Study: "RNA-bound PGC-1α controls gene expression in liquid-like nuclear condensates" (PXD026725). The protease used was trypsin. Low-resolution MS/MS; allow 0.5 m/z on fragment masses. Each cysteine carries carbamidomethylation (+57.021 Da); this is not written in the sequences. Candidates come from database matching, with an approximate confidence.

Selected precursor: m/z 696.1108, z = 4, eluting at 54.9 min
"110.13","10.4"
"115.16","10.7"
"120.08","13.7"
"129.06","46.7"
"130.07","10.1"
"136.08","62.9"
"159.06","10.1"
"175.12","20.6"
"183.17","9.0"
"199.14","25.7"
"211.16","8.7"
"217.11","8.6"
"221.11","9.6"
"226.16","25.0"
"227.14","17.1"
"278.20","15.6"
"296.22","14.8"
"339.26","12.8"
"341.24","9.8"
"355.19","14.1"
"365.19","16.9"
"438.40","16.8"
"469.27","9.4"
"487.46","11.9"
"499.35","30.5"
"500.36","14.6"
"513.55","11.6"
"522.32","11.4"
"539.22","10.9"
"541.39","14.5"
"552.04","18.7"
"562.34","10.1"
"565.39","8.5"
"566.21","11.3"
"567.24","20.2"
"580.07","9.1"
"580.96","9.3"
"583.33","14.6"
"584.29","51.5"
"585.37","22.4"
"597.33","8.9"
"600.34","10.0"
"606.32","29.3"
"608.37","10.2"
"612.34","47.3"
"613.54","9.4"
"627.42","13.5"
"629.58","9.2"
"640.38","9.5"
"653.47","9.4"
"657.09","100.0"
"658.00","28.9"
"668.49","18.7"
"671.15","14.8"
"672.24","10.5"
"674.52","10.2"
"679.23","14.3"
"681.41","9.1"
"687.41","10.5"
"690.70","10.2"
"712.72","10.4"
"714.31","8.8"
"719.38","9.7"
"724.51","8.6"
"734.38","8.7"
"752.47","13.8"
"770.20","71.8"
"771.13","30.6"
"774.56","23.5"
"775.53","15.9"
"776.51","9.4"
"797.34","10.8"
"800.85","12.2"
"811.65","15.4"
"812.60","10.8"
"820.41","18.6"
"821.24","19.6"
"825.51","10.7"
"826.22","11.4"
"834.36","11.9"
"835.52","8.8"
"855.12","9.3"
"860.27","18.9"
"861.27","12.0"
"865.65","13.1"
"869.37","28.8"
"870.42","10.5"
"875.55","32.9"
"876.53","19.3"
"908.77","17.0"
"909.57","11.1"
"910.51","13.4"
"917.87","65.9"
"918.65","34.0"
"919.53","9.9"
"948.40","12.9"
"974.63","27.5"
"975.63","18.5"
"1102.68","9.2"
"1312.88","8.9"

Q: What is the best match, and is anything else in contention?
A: GGYSPQEGGDPPTPEPLKVTFKPQVR - very high

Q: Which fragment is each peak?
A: 115.16 -> b2, 120.08 -> Imm-F, 136.08 -> Imm-Y, 175.12 -> y1, 278.20 -> b3, 365.19 -> b4, 499.35 -> y4, 552.04 -> y9^2, 562.34 -> a6, 612.34 -> y16^3, 627.42 -> y5, 657.09 -> y11^2, 719.38 -> b7, 770.20 -> y13^2, 774.56 -> y6, 875.55 -> y7, 876.53 -> y7+i, 917.87 -> y16^2, 948.40 -> b10, 974.63 -> y8, 975.63 -> y8+i, 1102.68 -> y9, 1312.88 -> y11

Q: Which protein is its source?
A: Caveolae-associated protein 4 (Cavin4, A2AMM0), residues 322 to 347.

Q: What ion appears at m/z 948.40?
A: m/z 948.40 corresponds to b10, i.e. the first 10 residues (GGYSPQEGGD), charge 1+.